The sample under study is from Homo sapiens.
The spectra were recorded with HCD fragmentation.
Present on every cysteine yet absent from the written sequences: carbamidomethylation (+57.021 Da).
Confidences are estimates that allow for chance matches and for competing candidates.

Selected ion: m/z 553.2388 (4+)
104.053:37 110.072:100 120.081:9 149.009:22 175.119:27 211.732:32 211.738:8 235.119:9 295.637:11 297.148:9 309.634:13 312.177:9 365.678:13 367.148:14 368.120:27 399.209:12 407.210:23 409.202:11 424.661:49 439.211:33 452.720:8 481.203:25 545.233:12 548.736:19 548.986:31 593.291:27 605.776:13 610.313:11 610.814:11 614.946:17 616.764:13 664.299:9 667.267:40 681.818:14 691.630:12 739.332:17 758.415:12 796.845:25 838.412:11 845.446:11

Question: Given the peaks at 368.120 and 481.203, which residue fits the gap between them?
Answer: Between the peaks lies a gap of 113.083, matching leucine or isoleucine (L/I), for which the residue mass is 113.084.

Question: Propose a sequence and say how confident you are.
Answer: HDDLHDDLQEDFHGHSHR (secure)

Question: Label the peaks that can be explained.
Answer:
  175.119 y1+
  312.177 y2+
  399.209 y3+
  593.291 y5+
  297.148 y5++
  365.678 y6++
  439.211 y7++
  681.818 y11++
  739.332 y12++
  796.845 y13++
  614.946 y15+++
  691.630 y17+++
  368.120 b3+
  481.203 b4+
  309.634 b5++
  367.148 b6++
  424.661 b7++
  545.233 b9++
  667.267 b11++
  616.764 y10-NH3++
  548.736 prec-H2O++++
  548.986 prec-NH3++++
  110.072 imm H
  120.081 imm F

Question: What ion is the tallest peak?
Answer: The annotation at m/z 110.072 is imm H, which stands for the immonium ion of histidine.